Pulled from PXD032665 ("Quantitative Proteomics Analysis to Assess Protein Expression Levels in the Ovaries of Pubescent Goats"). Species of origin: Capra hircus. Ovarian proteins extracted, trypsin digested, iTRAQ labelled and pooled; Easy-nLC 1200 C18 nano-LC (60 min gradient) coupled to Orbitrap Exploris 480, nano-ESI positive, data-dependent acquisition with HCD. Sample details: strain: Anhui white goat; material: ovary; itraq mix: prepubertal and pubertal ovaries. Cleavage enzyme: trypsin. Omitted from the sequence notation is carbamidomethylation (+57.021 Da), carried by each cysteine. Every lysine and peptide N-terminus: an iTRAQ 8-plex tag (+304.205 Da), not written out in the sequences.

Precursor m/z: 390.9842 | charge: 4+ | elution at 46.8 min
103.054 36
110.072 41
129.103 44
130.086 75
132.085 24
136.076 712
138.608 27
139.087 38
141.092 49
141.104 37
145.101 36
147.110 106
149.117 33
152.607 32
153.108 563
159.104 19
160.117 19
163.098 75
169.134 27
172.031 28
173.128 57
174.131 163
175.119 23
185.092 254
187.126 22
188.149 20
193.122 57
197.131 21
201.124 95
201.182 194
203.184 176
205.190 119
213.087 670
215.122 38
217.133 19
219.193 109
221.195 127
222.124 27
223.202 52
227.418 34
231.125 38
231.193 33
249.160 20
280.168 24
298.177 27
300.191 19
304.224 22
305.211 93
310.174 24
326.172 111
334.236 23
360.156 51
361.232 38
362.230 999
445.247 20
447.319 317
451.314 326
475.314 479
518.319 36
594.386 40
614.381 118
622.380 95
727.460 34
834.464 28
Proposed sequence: GIFPDIYK (near certain, 99%)
Modified residues: only the fixed ones | Formula: C61[13C]14H117N15[15N]2O18 | Calculated mass: 1559.9173 Da | Order taken from the database: P4-D5
Peak assignments: {"y1+": 451.314, "y2+": 614.381, "y3+": 727.460, "b1+": 362.230, "b2+": 475.314, "b3+": 622.380, "b5+": 834.464, "a1+": 334.236, "a2+": 447.319, "a3+": 594.386, "internal PD-CO": 185.092, "internal PD": 213.087, "imm Y": 136.076, "cleaved tag": 305.211}